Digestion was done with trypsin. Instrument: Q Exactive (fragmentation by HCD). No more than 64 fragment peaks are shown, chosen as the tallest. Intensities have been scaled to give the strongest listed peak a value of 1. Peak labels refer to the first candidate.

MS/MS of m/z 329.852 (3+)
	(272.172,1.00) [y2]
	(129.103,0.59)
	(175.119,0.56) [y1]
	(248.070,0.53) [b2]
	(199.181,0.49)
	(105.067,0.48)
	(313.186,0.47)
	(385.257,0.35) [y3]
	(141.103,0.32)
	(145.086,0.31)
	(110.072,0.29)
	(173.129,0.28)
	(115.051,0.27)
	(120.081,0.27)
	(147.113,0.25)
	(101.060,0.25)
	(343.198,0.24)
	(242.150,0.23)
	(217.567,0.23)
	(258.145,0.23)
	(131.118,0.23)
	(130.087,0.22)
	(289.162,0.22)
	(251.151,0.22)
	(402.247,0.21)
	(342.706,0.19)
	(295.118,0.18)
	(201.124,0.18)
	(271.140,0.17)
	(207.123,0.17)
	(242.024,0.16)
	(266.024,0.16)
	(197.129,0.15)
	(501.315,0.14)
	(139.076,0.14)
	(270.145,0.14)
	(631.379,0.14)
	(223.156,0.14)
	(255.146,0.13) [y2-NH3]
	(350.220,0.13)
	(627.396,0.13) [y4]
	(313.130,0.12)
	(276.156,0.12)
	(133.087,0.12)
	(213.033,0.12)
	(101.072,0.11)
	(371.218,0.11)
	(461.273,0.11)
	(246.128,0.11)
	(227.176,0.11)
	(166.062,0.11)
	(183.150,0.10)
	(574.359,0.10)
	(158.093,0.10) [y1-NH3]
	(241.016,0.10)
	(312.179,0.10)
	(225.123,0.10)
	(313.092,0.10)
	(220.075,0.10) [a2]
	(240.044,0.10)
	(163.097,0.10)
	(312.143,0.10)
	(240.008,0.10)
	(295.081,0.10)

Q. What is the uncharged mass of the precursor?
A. 986.534 Da, obtained as 3 × (m/z − 1.00728).

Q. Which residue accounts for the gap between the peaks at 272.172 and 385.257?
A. Taking the difference yields 113.085, in agreement with leucine or isoleucine (L/I), residue mass 113.084.

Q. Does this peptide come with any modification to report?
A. Yes. Modification entry: carbamidomethylation on C2 and a diglycine remnant of ubiquitin on K4.

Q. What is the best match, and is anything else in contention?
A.
- SC[Carbamidomethyl]IK[GG]IPR, 0.99

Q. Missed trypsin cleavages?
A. There are none.

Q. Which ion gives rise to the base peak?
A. The signal at m/z 272.172 is annotated y2: the last 2 residues (PR), charge 1+.

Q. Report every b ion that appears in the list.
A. b2.

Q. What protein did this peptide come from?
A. Zinc finger FYVE domain-containing protein 16 (ZFYVE16, Q7Z3T8), residues 1254 to 1260.